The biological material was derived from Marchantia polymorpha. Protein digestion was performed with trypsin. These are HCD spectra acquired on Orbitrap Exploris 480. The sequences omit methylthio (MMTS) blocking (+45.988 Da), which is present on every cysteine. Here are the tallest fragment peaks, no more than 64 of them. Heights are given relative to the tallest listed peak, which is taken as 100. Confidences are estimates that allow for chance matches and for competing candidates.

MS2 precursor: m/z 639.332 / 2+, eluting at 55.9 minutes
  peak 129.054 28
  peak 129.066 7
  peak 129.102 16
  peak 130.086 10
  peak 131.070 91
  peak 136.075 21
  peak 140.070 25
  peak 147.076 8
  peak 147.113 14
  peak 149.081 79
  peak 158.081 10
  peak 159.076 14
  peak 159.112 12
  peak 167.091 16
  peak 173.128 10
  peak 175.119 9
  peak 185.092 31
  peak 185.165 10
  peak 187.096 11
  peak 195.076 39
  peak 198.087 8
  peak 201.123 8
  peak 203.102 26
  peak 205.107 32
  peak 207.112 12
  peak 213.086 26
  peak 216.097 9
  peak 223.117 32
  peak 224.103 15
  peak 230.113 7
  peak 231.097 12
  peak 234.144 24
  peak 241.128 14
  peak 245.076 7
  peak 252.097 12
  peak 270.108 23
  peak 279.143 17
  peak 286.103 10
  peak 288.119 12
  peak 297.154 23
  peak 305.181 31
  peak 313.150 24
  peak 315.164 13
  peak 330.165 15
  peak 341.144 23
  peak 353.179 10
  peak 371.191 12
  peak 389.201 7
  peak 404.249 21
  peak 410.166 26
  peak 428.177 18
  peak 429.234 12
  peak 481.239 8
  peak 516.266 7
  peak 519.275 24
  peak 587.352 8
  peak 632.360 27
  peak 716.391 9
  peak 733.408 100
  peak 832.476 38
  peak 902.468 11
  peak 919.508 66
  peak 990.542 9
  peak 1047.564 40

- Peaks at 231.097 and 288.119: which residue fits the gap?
  Gap: 57.022 | Match: glycine (G) | Residue mass: 57.021

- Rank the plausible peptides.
  ETGASVTLDVASK
Conf.: firm

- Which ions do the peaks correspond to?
    147.113 y1
  234.144 y2
  305.181 y3
  404.249 y4
  519.275 y5
  632.360 y6
  733.408 y7
  832.476 y8
  919.508 y9
  990.542 y10
  1047.564 y11
  231.097 b2
  288.119 b3
  129.102 y1-H2O
  130.086 y1-NH3
  213.086 b2-H2O
  270.108 b3-H2O
  341.144 b4-H2O
  428.177 b5-H2O
  203.102 a2
  129.066 int GA
  159.076 int TG
  173.128 int VT-CO
  198.087 int GAS-H2O
  201.123 int VT
  216.097 int GAS
  230.113 int TGA
  315.164 int GASV
  330.165 int TLD
  429.234 int VTLD

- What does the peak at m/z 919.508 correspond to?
  The peak at m/z 919.508 is assigned to y9, which represents the last 9 residues (SVTLDVASK), charge 1+.